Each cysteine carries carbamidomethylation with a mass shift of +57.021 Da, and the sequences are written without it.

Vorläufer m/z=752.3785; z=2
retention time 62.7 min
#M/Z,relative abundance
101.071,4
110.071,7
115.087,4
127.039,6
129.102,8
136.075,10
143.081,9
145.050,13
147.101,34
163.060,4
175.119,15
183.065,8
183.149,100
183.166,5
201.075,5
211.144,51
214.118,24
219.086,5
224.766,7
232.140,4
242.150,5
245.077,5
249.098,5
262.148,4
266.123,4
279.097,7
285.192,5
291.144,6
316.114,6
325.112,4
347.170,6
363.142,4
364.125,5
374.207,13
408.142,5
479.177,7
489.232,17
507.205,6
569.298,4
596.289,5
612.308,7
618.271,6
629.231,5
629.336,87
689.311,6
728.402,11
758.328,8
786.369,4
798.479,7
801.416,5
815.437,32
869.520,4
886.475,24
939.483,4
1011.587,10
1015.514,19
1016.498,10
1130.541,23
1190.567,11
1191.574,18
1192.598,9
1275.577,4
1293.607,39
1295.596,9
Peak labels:
m/z 175.119: y1 +R
m/z 232.140: y2 +G
m/z 629.336: y7
m/z 728.402: y8 +V
m/z 815.437: y9 +S
m/z 886.475: y10 +A
m/z 1015.514: y11 +E
m/z 1293.607: y13 +YD
m/z 211.144: b2 +PI
m/z 374.207: b3 +Y
m/z 489.232: b4 +D
m/z 618.271: b5 +E
m/z 689.311: b6 +A
m/z 1130.541: b11
m/z 612.308: y7-NH3
m/z 758.328: b7-H2O
m/z 183.149: a2
m/z 115.087: internal AA-CO
m/z 143.081: internal AA
m/z 245.077: internal DE
m/z 279.097: internal YD
m/z 316.114: internal DEA
m/z 408.142: internal YDE
m/z 479.177: internal YDEA
m/z 136.075: immonium Y
Plausible peptides:
* PIYDEASVPGTAAGR | 0.99
Mass error: +3.9 ppm; Backbone bonds with an ion: 10 of 14; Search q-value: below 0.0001; Source protein: Cilia- and flagella-associated protein 100 (FAP100, A8I4E9); Position in protein: 2-16; Organism: Chlamydomonas reinhardtii; Observed mass: 1502.742 Da; Order taken from the database: P1-I2, P9-T11

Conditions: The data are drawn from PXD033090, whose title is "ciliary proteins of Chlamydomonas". Organism of origin: Chlamydomonas reinhardtii. Digestion of the proteins employed trypsin. Recorded with HCD fragmentation (instrument: Q Exactive HF).